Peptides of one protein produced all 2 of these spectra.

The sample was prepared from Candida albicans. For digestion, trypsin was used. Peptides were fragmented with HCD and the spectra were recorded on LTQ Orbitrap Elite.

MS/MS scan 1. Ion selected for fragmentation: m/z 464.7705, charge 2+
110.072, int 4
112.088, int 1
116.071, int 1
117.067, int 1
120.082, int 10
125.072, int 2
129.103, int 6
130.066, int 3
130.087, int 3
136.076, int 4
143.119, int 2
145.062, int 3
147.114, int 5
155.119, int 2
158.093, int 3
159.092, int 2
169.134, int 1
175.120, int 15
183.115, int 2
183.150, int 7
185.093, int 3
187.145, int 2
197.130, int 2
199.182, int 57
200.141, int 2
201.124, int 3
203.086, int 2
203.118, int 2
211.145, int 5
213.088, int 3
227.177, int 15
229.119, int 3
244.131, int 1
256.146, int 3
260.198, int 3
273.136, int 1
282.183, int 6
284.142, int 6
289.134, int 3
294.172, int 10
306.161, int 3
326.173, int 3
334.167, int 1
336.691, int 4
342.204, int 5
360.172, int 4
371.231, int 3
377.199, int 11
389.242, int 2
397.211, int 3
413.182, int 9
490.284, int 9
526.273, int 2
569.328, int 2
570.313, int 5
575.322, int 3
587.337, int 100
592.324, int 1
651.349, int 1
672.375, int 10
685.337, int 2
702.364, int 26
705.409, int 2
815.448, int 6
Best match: LLDPLAMR [very strong, 99%]
What each peak is:
587.337: y5
199.182: a2
702.364: y6
227.177: b2
175.120: y1
377.199: y3
294.172: y5++
490.284: y4
183.150: PL-CO internal
815.448: y7
282.183: PLA internal
211.145: PL internal
570.313: y5-NH3
342.204: b3
360.172: y3-NH3
201.124: LD-CO internal
306.161: y2
326.173: LDP internal
185.093: DP-CO internal
229.119: LD internal
397.211: DPLA internal
289.134: y2-NH3
213.088: DP internal
158.093: y1-NH3
685.337: y6-NH3
203.086: AM internal
112.088: immonium R-NH3

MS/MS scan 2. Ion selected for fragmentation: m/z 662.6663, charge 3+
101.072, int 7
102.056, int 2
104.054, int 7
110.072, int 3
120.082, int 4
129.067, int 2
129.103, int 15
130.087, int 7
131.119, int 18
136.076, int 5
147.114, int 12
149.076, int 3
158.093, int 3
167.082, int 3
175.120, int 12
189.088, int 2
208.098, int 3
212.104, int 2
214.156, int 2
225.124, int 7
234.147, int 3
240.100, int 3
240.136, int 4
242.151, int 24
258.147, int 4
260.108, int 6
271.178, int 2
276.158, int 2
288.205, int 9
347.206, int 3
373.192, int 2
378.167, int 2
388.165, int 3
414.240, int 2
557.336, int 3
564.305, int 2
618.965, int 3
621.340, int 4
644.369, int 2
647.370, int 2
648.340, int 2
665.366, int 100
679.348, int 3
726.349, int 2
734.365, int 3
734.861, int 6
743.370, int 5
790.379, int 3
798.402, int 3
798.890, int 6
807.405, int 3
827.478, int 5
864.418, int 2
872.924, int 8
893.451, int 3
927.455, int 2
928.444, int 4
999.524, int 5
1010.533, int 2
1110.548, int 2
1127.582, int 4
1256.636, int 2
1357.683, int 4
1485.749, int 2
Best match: LQMQQTEQGDNRPALEK [very strong, 99%]
What each peak is:
242.151: b2
129.103: y1-H2O
147.114: y1
872.924: y15++
101.072: immonium Q
225.124: b2-NH3
130.087: y1-NH3
104.054: immonium M
798.890: y14-NH3++
734.861: y13-NH3++
827.478: y7
999.524: y9
743.370: y13++
928.444: y16-NH3++
1127.582: y10
258.147: y2-H2O
1357.683: y12
679.348: y12++
734.365: y13-H2O++
790.379: b14-H2O++
557.336: y5
798.402: y14-H2O++
388.165: QMQ internal
807.405: y14++
102.056: immonium E
276.158: y2
1485.749: y13
1256.636: y11
1110.548: y10-NH3
414.240: y7++
214.156: a2
864.418: y15-NH3++
373.192: b3
564.305: y10++

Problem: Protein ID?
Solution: Heat shock protein 78, mitochondrial (HSP78, Q96UX5).

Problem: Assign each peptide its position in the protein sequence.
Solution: LQMQQTEQGDNRPALEK (74-90), LLDPLAMR (758-765).

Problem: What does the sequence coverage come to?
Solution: The sequence coverage is 25 of 812 residues, equal to 3%.